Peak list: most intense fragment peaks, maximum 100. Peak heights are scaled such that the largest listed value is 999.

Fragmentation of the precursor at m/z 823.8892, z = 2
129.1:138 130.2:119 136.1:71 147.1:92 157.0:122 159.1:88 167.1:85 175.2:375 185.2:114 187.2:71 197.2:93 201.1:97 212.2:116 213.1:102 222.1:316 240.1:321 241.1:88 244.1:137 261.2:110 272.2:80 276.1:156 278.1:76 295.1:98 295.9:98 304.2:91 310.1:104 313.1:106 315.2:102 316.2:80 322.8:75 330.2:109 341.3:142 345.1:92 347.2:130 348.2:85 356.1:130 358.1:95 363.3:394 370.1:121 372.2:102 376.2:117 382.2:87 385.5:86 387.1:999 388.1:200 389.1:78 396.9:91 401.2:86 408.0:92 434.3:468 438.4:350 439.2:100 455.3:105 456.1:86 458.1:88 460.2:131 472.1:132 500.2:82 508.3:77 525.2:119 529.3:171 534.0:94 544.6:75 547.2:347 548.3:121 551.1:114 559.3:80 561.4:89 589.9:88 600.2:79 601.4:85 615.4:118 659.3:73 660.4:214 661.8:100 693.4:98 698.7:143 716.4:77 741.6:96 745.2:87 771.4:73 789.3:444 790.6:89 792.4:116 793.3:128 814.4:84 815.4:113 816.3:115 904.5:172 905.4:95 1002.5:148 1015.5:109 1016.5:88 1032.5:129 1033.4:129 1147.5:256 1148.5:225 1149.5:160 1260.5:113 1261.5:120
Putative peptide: (-nh3)-QQM(ox)LDQDELLASTR (0.99)
PTMs: ammonia loss on the N-terminus and oxidation on M3; Formula: C67H111N19O27S; Precursor mass error: +1.3 ppm; Intensity explained: 45%; Source protein: Kinesin heavy chain isoform 5C (Kif5c, P28738); Measured neutral mass: 1645.764 Da
Identified fragments: b3 387.1 | y4 434.3 | y7 789.3 | y3 363.3 | y1 175.2 | y5 547.2 | b2 240.1 | b2-18 222.1 | y10 1147.5 | y10 13C 1148.5 | y6 660.4 | b3 13C 388.1 | y8 904.5 | y5-18 529.3 | y2 276.1 | a4 472.1 | y9 1032.5 | y5 13C 548.3 | b3-17 370.1 | b5 615.4 | y11 1260.5 | y9-17 1015.5 | y8 13C 905.4 | y3-18 345.1 | y9-17 13C 1016.5 | b4 500.2 | y7-18 771.4

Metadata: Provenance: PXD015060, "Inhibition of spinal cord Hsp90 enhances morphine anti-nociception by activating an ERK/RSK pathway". Sample origin: Mus musculus. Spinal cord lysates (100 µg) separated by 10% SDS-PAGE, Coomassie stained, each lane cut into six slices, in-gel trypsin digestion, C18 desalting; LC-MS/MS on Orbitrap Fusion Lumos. Sample details: material: spinal cord lysate; extract: SDS-PAGE gel slice, in-gel trypsin digest. MS instrument: Orbitrap Fusion Lumos. Fragment tolerance: 0.5 m/z.